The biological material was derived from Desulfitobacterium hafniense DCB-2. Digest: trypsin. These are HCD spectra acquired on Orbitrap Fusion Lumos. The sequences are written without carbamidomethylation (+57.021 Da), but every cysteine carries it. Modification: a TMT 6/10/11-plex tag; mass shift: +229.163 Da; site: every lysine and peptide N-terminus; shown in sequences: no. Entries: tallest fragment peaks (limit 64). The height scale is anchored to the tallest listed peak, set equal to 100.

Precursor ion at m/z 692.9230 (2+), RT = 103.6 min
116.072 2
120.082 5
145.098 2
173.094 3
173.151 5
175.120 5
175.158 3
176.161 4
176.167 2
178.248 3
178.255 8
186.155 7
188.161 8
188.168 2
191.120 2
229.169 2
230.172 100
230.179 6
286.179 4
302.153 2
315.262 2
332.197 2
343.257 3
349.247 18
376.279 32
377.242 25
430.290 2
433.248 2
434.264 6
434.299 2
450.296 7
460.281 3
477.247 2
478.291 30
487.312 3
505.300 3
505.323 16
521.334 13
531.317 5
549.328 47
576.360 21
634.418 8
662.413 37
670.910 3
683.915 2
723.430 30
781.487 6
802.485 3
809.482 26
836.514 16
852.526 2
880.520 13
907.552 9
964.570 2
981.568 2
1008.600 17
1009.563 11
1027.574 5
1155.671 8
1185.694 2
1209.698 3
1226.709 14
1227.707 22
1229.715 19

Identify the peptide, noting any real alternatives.
FTALFAEK, very strong

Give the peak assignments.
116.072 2 none
120.082 5 imm F
145.098 2 int TA-CO
173.094 3 int TA
173.151 5 none
175.120 5 none
175.158 3 none
176.161 4 none
176.167 2 none
178.248 3 none
178.255 8 none
186.155 7 none
188.161 8 none
188.168 2 none
191.120 2 none
229.169 2 none
230.172 100 cleaved tag
230.179 6 none
286.179 4 int TAL
302.153 2 none
315.262 2 none
332.197 2 int ALF
343.257 3 none
349.247 18 a1
376.279 32 y1
377.242 25 b1
430.290 2 none
433.248 2 int TALF
434.264 6 none
434.299 2 none
450.296 7 a2
460.281 3 b2-H2O
477.247 2 none
478.291 30 b2
487.312 3 y2-H2O
505.300 3 none
505.323 16 y2
521.334 13 a3
531.317 5 b3-H2O
549.328 47 b3
576.360 21 y3
634.418 8 a4
662.413 37 b4
670.910 3 none
683.915 2 precursor-H2O++
723.430 30 y4
781.487 6 a5
802.485 3 none
809.482 26 b5
836.514 16 y5
852.526 2 a6
880.520 13 b6
907.552 9 y6
964.570 2 none
981.568 2 a7
1008.600 17 y7
1009.563 11 b7
1027.574 5 none
1155.671 8 none
1185.694 2 none
1209.698 3 none
1226.709 14 none
1227.707 22 none
1229.715 19 none

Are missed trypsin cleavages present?
No.

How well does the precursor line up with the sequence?
The computed m/z is 692.9157; the error is therefore +10.6 ppm.